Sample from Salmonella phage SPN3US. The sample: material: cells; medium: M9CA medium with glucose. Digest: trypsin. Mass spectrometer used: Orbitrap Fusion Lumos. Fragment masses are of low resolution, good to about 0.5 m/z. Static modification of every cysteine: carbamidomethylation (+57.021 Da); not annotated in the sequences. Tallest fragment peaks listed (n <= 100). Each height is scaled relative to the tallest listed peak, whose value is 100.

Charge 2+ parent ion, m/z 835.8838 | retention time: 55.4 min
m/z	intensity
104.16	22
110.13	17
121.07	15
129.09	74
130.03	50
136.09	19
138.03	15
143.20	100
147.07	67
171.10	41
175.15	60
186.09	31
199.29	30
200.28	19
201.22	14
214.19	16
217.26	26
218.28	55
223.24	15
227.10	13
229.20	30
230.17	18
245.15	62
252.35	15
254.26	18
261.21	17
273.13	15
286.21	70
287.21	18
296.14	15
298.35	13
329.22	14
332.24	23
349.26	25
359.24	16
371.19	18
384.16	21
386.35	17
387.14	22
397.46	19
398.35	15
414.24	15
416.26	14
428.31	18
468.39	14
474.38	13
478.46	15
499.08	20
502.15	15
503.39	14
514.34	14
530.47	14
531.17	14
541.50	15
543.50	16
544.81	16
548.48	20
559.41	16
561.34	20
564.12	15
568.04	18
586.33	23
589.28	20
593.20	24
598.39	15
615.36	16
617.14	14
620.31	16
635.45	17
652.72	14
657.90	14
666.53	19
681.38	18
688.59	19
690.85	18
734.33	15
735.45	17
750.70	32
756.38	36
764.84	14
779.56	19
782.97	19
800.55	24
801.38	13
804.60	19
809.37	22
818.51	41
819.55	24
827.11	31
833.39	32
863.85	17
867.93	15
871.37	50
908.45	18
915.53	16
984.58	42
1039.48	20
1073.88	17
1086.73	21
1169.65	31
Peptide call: GIDESGKIDYDEMAK (99%)
Mods: none | Matched intensity: 34% | Specificity: one end was not made by the enzyme | Order not fixed by the main ion series: G1-I2, E4-S5
What each peak is:
* 104.16 = imm(M)
* 129.09 = y1-H2O
* 136.09 = imm(Y)
* 143.20 = a2
* 147.07 = y1
* 171.10 = b2
* 218.28 = y2
* 286.21 = b3
* 332.24 = y3-NH3
* 349.26 = y3
* 478.46 = y4
* 502.15 = b5
* 559.41 = b6
* 593.20 = y5
* 756.38 = y6
* 800.55 = b8
* 801.38 = b8 isotope
* 827.11 = precursor-H2O(2+)
* 871.37 = y7
* 915.53 = b9
* 984.58 = y8
* 1169.65 = y10